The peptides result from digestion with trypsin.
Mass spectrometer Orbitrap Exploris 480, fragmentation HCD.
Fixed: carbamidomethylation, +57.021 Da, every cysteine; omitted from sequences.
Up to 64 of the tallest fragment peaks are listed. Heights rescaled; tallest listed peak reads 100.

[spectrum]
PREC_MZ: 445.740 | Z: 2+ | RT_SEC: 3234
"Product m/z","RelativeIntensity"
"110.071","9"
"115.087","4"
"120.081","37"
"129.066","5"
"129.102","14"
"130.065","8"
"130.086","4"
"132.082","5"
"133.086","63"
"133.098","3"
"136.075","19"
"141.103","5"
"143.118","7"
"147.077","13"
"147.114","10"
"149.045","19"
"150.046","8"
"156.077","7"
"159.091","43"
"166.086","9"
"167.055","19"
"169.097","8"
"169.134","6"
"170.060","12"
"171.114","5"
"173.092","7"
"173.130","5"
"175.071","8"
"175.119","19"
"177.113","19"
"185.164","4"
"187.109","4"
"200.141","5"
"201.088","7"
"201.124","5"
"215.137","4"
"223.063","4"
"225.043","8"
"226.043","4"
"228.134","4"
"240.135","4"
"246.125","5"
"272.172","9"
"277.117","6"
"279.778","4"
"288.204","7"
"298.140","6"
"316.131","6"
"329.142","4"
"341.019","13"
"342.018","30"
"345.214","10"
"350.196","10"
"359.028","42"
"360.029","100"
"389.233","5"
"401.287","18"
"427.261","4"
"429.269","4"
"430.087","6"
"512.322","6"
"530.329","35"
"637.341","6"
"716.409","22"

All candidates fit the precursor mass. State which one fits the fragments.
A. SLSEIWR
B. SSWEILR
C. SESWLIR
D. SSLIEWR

The answer is B, SSWEILR. Matched fragment ions of the b and y series: 2 for A, 6 for B, 3 for C and 3 for D.

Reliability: firm
Ions assigned: 147.08 -> a(2), 159.09 -> W immonium, 175.07 -> b(2), 175.12 -> y(1), 288.20 -> y(2), 350.20 -> y(5)-NH3++, 401.29 -> y(3), 512.32 -> y(4)-H2O, 530.33 -> y(4), 716.41 -> y(5)